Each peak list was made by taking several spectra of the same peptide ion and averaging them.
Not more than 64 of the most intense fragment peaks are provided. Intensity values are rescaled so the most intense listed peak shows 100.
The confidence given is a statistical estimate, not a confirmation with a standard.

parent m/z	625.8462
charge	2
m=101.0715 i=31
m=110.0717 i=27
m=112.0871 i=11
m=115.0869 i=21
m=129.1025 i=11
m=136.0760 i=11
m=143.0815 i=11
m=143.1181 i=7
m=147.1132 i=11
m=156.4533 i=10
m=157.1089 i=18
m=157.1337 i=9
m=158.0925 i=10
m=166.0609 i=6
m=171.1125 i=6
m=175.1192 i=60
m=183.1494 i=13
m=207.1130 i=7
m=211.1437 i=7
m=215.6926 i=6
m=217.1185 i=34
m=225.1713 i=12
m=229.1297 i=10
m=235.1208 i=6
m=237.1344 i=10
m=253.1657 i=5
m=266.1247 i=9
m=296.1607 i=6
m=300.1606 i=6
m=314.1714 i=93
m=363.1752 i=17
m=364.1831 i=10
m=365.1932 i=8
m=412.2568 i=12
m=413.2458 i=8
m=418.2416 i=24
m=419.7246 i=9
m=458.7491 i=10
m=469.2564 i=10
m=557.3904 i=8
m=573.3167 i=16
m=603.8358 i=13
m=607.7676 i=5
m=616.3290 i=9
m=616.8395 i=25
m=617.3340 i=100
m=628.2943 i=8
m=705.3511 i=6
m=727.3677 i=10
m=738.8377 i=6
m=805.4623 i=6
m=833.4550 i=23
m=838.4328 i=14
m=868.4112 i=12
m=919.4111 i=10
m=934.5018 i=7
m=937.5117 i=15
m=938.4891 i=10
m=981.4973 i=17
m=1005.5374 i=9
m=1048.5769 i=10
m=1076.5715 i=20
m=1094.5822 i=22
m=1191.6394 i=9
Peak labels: 175.1192 [y1 +R] | 418.2416 [y4 +TAA] | 705.3511 [y7 +ASE] | 868.4112 [y8 +Y] | 981.4973 [y9 +L] | 1094.5822 [y10 +I] | 833.4550 [b7] | 934.5018 [b8 +T] | 1005.5374 [b9 +A] | 1076.5715 [b10 +A] | 157.1089 [y1-H2O] | 158.0925 [y1-NH3] | 229.1297 [y2-NH3] | 253.1657 [b2-NH3] | 458.7491 [b8-H2O++] | 805.4623 [a7] | 1048.5769 [a10] | 616.8395 [parent-H2O++] | 617.3340 [parent-NH3++] | 112.0871 [imm R-NH3] | 136.0760 [imm Y]
Peptide matches:
1. RILYASETAAR (0.99)
Mods: none
Calculated monoisotopic mass: 1249.6779 Da
Backbone bonds with an ion: 8 of 10
From protein: Lipophilic envelope-spanning tunnel protein B (letB, P76272)
Protein's organism: Escherichia coli
Order not fixed by the main ion series: A5-E7

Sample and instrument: The sample under study is from Escherichia coli. Fragmentation method: HCD.